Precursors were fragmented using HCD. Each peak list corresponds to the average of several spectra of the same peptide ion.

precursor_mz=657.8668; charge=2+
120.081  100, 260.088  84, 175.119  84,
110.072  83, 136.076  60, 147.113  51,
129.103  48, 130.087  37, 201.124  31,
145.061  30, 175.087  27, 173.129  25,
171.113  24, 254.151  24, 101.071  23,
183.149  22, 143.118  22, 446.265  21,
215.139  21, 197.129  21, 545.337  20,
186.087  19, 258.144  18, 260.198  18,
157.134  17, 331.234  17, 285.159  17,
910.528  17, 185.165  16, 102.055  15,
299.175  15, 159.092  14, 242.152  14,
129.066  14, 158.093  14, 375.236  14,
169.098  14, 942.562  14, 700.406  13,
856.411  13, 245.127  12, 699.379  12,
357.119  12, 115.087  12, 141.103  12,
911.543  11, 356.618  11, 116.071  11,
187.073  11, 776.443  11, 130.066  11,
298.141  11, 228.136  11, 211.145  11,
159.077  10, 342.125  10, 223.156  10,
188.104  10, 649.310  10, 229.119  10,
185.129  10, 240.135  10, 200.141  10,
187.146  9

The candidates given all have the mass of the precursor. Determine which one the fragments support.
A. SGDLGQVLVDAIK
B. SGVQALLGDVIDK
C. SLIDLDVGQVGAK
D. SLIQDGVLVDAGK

A
Matching b and y ions: 8 for A, 3 for B, 2 for C and 2 for D.

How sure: 99%
Annotated peaks:
* 101.07 = imm(Q)
* 129.10 = y1-H2O
* 130.09 = y1-NH3
* 145.06 = b2
* 147.11 = y1
* 260.09 = b3
* 260.20 = y2
* 285.16 = internal GQV
* 299.18 = internal LGQ
* 331.23 = y3
* 446.27 = y4
* 545.34 = y5
* 942.56 = y9